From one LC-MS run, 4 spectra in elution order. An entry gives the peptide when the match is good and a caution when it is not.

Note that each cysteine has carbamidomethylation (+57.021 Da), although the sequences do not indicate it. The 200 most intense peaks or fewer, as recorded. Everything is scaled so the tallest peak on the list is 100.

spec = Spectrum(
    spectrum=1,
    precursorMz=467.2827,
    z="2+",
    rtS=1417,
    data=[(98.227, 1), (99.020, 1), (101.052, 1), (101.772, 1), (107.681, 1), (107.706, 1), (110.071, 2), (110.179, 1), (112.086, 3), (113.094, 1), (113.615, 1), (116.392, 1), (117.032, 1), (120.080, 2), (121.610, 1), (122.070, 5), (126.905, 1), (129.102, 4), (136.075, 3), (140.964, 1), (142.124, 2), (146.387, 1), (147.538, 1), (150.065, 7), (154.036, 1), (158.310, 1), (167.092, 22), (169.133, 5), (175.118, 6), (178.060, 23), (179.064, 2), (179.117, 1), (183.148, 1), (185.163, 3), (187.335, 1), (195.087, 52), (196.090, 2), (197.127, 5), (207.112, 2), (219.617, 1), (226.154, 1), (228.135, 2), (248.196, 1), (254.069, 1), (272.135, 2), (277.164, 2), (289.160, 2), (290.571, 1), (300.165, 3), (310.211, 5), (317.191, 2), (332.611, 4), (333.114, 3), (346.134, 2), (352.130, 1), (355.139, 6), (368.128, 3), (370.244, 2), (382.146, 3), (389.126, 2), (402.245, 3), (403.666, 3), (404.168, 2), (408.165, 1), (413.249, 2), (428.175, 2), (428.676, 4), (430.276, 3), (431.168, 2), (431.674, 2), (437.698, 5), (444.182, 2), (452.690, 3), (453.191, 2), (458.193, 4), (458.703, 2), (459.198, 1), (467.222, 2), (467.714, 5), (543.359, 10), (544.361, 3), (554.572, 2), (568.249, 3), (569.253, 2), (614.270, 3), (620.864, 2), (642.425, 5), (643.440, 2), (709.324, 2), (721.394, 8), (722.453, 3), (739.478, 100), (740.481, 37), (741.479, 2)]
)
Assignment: none found

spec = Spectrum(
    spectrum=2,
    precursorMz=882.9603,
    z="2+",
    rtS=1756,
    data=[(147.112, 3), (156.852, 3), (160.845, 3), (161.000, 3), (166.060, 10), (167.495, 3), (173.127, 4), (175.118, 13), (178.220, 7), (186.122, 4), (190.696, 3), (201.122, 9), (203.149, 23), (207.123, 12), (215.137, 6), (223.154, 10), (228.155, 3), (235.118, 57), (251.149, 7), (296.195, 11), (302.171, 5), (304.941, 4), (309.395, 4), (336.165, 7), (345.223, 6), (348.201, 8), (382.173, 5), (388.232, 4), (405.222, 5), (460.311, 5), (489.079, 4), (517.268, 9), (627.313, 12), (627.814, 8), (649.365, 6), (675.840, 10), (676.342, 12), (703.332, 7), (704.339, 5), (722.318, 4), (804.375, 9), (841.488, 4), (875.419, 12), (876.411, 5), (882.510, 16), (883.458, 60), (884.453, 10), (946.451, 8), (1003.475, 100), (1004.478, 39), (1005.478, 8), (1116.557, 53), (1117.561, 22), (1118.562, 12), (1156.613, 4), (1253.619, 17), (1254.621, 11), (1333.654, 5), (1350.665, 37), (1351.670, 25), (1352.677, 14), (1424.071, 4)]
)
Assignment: ISLTPHIGAATGEAQDR(me2)
Probability correct: 0.90
Theoretical neutral mass: 1763.9166 Da
Source protein: D-isomer specific 2-hydroxyacid dehydrogenase, NAD-binding (Fjoh_2461, A5FH27)
Stretches of unproven order: I1-S2, L3-T4, G12-E13, A14-D16
Identified fragments: {"173.127": "a(2)", "186.122": "y(1)-NH3", "201.122": "b(2)", "203.149": "y(1)", "207.123": "internal PH-CO", "215.137": "internal LT", "223.154": "internal HI-CO", "235.118": "internal PH", "251.149": "internal HI", "296.195": "b(3)-H2O", "302.171": "internal SLT", "336.165": "internal TPH", "348.201": "internal PHI", "405.222": "internal PHIG", "517.268": "y(4)", "627.313": "y(12)++", "627.814": "y(12)++ M+1", "649.365": "b(6)", "675.840": "y(13)++", "676.342": "y(13)++ M+1", "703.332": "y(6)", "704.339": "y(6) M+1", "804.375": "y(7)", "875.419": "y(8)", "946.451": "y(9)", "1003.475": "y(10)", "1004.478": "y(10) M+1", "1005.478": "y(10) M+2", "1116.557": "y(11)", "1117.561": "y(11) M+1", "1118.562": "y(11) M+2", "1253.619": "y(12)", "1254.621": "y(12) M+1", "1333.654": "y(13)-NH3", "1350.665": "y(13)", "1351.670": "y(13) M+1", "1352.677": "y(13) M+2"}

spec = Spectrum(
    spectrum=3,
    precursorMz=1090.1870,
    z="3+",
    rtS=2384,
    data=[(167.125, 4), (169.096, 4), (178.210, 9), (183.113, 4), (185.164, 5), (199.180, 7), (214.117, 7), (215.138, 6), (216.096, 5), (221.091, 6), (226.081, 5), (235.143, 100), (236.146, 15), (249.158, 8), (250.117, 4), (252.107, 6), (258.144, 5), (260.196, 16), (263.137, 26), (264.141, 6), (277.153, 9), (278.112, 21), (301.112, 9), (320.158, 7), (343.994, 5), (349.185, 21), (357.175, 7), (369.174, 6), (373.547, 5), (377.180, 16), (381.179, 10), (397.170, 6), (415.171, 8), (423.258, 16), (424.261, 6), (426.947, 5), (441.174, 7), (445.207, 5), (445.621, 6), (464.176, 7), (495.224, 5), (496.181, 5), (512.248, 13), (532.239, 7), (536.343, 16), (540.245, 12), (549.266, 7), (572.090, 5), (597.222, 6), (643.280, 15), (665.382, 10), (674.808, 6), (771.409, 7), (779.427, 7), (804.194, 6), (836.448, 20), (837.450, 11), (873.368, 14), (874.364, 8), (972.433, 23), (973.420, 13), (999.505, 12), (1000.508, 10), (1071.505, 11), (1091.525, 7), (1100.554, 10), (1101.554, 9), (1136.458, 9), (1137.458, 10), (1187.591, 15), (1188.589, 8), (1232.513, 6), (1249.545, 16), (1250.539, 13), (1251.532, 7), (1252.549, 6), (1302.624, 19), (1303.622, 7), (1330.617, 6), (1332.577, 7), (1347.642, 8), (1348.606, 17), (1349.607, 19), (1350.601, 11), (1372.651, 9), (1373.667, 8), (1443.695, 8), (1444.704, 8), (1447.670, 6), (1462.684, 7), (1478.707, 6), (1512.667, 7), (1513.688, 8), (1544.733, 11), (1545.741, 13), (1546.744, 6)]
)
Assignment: YVGGYVTEDN(deam)HYLVITAANSTYGNELYIK
Probability correct: 0.75
Not ruled out: YVGGYVTEDNHYLVITAAN(deam)STYGNELYIK (0.15)
Source protein: prolyl oligopeptidase (Fjoh_1313, A5FKD2)
Identified fragments for the first candidate: {"214.117": "internal VGG", "235.143": "a(2)", "236.146": "a(2) M+1", "260.196": "y(2)", "263.137": "b(2)", "264.141": "b(2) M+1", "278.112": "internal GGY", "301.112": "internal GNE", "320.158": "b(3)", "349.185": "a(4)", "357.175": "internal NEL", "377.180": "b(4)", "423.258": "y(3)", "424.261": "y(3) M+1", "464.176": "internal YGNE", "512.248": "a(5)", "536.343": "y(4)", "540.245": "b(5)", "665.382": "y(5)", "779.427": "y(6)", "836.448": "y(7)", "837.450": "y(7) M+1", "999.505": "y(8)", "1000.508": "y(8) M+1", "1100.554": "y(9)", "1101.554": "y(9) M+1", "1187.591": "y(10)", "1188.589": "y(10) M+1", "1372.651": "y(12)", "1443.695": "y(13)", "1444.704": "y(13) M+1", "1512.667": "b(13)", "1544.733": "y(14)", "1545.741": "y(14) M+1", "1546.744": "y(14) M+2"}

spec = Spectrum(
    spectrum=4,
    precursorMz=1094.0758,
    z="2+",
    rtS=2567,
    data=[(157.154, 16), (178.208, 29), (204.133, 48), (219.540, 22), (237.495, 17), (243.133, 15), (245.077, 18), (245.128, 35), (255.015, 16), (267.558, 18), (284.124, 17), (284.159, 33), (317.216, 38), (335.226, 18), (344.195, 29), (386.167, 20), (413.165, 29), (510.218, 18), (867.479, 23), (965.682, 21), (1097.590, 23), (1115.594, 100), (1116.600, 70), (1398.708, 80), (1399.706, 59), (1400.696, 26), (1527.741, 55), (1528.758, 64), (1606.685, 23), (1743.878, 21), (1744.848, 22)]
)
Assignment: none found

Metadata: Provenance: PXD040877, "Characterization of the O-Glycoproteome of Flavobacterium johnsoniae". This sample is of Flavobacterium johnsoniae UW101 origin. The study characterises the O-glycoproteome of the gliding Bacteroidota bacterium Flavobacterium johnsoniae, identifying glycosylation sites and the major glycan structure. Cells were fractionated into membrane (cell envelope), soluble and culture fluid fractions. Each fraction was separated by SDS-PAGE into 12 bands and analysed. Sample conditions: strain: UW101; material: soluble fraction; extract: SDS-PAGE gel bands, trypsin digest. The protease used was trypsin. The instrument was Orbitrap Fusion Lumos.